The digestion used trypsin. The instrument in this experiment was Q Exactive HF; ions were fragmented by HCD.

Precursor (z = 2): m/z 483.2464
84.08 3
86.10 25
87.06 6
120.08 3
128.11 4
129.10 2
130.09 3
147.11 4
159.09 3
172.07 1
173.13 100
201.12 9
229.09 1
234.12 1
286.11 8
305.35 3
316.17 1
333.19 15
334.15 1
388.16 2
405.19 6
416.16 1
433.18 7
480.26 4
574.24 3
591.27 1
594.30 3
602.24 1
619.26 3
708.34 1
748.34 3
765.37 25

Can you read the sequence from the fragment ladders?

The precursor ion at m/z 483.2464 carries charge 2+, so its neutral mass is 964.478 Da.

The y series goes from the C-terminus, and its starting value is water plus a proton (19.018):
y1 147.11: +128.09 = K
y2 333.19: +186.08 = W
y3 480.26: +147.07 = F
y4 594.30: +114.04 = N
y5 708.34: +114.04 = N
y6 765.37: +57.03 = G
Last y -> MH+ (whole peptide): 200.12 = maybe L/I + S, or T + V; order not shown

Combined: {200.12}GNNFWK. These steps give only the mass of each gap.

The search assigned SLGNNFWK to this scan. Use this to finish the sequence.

- SL: calculated 200.116, observed 200.12
Total: 964.477 Da calculated, 964.478 Da from the precursor.

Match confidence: high
Fragment matches: 173.13 [a2] | 86.10 [imm(L/I)] | 765.37 [y6] | 333.19 [y2] | 201.12 [b2] | 286.11 [int. GNN] | 433.18 [int. GNNF] | 87.06 [imm(N)] | 147.11 [y1] | 480.26 [y3] | 120.08 [imm(F)] | 159.09 [imm(W)] | 130.09 [y1-NH3] | 84.08 [imm(K-NH3)] | 748.34 [y6-NH3] | 594.30 [y4] | 129.10 [y1-H2O] | 229.09 [int. NN] | 316.17 [y2-NH3] | 172.07 [int. GN] | 708.34 [y5] | 334.15 [int. FW]